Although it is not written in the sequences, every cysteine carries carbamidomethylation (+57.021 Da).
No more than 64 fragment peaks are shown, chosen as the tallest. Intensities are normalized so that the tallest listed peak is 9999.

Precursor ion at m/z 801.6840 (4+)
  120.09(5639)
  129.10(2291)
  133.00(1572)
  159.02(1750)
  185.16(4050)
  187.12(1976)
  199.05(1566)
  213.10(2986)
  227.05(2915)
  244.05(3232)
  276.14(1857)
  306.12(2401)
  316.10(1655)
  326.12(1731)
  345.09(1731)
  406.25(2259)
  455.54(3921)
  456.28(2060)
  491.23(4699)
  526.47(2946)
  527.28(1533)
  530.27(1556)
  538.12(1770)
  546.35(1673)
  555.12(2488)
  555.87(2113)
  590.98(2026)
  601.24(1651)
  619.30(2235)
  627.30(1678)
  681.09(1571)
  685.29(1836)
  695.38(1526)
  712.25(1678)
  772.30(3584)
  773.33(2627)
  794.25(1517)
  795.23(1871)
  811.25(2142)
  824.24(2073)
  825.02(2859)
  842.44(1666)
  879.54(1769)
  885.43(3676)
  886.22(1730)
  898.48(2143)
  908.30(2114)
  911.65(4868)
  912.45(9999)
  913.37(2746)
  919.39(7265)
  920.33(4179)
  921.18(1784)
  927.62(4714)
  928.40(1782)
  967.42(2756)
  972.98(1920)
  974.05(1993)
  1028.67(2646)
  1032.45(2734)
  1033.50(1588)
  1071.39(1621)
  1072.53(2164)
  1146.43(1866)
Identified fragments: 530.27 y6 | 601.24 y7 +A | 842.44 y10 +AAV | 927.62 y21 2+ | 712.25 b6 | 811.25 b7 +V | 491.23 b9 2+ +VA | 1146.43 b24 2+ | 695.38 b6-NH3 | 129.10 y1-H2O or b2 2+
Candidates, best first:
#1 QQQQQAVVAAGAGLPLSTNSAAAQAAAVAAAAVAK (uncertain)

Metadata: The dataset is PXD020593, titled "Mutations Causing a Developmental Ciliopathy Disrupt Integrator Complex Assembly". The study's record names Drosophila melanogaster and Homo sapiens. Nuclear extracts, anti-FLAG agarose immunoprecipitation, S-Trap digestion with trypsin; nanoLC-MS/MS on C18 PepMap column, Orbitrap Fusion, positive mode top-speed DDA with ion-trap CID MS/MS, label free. Experimental condition: strain: S2. The proteins underwent trypsin digestion. Measured on Orbitrap Fusion. Expect fragment mass errors of up to 0.5 m/z.